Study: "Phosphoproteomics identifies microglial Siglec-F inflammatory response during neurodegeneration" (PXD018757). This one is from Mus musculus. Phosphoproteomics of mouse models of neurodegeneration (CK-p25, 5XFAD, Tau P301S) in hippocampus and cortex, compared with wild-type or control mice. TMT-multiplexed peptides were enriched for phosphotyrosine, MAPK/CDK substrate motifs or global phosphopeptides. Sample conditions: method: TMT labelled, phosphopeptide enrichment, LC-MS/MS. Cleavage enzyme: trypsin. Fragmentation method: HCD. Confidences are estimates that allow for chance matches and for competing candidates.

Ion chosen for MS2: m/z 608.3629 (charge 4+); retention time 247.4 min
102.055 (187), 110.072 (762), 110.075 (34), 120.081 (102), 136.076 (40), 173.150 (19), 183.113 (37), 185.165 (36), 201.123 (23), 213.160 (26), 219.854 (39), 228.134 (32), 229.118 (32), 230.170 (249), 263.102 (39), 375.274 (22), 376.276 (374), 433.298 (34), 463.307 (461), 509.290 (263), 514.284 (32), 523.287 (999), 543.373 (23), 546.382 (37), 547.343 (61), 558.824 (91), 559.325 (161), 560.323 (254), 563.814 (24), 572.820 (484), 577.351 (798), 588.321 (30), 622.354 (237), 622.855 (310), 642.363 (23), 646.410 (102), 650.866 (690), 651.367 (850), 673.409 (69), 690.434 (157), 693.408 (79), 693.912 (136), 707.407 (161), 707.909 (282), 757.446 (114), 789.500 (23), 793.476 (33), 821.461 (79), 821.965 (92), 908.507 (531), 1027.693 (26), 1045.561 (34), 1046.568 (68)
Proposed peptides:
* (tmt)-FGLVFDHVVGIVEVINSK(tmt) - high, 99%
Monoisotopic mass: 2429.4088 Da
Precursor error: +5.6 ppm
Cleavages seen: 14 of 17
Protein match: Adenylyl cyclase-associated protein 2 (Cap2, Q9CYT6)
Protein positions: 380-397
Organism: Mus musculus
Measured neutral mass: 2429.422 Da
Fragment annotation:
376.276 → y1
463.307 → y2
577.351 → y3
690.434 → y4
789.500 → y5
547.343 → b3
646.410 → b4
793.476 → b5
908.507 → b6
1045.561 → b7
523.287 → b7^2
572.820 → b8^2
622.354 → b9^2
650.866 → b10^2
707.407 → b11^2
821.461 → b13^2
560.323 → y3-NH3
673.409 → y4-NH3
514.284 → b7-H2O^2
563.814 → b8-H2O^2
185.165 → int(LV-CO)
201.123 → int(VE-CO)
213.160 → int(LV)
228.134 → int(IN)
229.118 → int(VE)
263.102 → int(FD)
102.055 → Imm-E
110.072 → Imm-H
120.081 → Imm-F
230.170 → whole tag
622.855 → b9^2 iso1
651.367 → b10^2 iso1
821.965 → b13^2 iso1